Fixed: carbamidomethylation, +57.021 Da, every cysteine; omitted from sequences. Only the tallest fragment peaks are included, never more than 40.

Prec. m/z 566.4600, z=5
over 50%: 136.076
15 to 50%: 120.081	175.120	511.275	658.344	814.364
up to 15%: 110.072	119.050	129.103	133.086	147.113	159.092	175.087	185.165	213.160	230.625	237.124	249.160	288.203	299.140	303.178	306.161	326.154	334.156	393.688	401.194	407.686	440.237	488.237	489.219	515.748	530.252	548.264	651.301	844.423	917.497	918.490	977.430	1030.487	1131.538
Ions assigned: [(175.120, "y_1 +R"), (303.178, "y_2 +Q"), (440.237, "y_3 +H"), (511.275, "y_4 +A"), (658.344, "y_5 +F"), (844.423, "y_6 +W"), (1030.487, "y_8 +GE"), (515.748, "y_8++"), (1131.538, "y_9 +T"), (488.237, "b_5"), (651.301, "b_6 +Y"), (326.154, "b_6++"), (814.364, "b_7 +Y"), (407.686, "b_7++"), (977.430, "b_8 +Y"), (489.219, "b_8++"), (306.161, "internal-WF-CO"), (334.156, "internal-WF"), (110.072, "imm. H"), (120.081, "imm. F"), (136.076, "imm. Y"), (159.092, "imm. W")]
What it could be:
1) HGHGVYYYINNDTYTGEWFAHQR (confident)
Matched intensity: 74%
From protein: Radial spoke head 1 homolog (RSPH1, Q8WYR4)
Organism: Homo sapiens

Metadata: Sample: Homo sapiens. Recorded for this sample: material: ejaculated spermatozoa. Enzymatic digestion was performed using trypsin. Tandem mass spectra were obtained by HCD.